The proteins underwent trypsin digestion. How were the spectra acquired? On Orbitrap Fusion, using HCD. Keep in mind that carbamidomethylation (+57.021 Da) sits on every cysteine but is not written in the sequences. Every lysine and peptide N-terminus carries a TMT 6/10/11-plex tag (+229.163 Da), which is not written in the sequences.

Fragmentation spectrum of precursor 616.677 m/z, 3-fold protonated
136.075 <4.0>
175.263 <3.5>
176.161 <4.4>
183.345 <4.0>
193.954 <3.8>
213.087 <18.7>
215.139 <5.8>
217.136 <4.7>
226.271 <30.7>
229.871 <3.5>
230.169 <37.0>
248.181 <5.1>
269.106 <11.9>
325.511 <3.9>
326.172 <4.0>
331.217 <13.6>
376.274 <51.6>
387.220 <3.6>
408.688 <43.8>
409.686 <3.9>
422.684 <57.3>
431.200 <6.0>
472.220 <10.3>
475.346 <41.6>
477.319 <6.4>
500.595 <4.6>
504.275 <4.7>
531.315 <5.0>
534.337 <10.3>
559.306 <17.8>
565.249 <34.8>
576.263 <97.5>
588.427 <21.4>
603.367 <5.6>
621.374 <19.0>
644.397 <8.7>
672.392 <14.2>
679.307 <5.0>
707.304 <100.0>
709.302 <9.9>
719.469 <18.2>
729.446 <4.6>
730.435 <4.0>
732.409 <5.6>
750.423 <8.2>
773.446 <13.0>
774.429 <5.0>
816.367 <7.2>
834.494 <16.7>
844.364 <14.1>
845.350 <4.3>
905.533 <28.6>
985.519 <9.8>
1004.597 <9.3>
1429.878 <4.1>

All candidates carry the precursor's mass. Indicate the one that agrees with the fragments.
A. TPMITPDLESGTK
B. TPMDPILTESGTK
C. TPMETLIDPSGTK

A
Matched b and y ions by option: 10 for A, 7 for B and 6 for C.

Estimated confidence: high
Labelled peaks: 376.27: y1, 477.32: y2, 534.34: y3, 621.37: y4, 750.42: y5, 331.22: b1, 559.31: b3, 672.39: b4, 773.45: b5, 985.52: b7, 603.37: y4-H2O, 732.41: y5-H2O, 531.32: a3, 644.40: a4, 326.17: PDL internal, 230.17: intact tag